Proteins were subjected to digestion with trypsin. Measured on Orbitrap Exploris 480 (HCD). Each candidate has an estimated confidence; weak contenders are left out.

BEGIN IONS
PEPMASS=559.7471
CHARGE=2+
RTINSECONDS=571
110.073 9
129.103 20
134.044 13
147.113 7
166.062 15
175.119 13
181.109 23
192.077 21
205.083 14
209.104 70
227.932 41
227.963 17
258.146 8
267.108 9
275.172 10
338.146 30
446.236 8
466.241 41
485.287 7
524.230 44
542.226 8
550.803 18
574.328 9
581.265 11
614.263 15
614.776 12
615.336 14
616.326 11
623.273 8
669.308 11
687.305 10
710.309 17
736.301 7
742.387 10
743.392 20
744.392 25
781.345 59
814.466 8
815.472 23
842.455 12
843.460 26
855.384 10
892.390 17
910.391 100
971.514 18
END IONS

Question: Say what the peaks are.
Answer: 175.119: y1 +R, 466.241: y4 +AGY, 581.265: y5 +D, 710.309: y6 +Q[Deamidated], 781.345: y7 +A, 910.391: y8 +E, 524.230: y9^2+ +H, 209.104: b2 +AH, 338.146: b3 +E, 892.390: y8-H2O, 181.109: a2, 267.108: internal-HE, 110.073: imm(H)

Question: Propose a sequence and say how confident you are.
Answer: AHEAQ[Deamidated]DAGYR
Confidence: 99%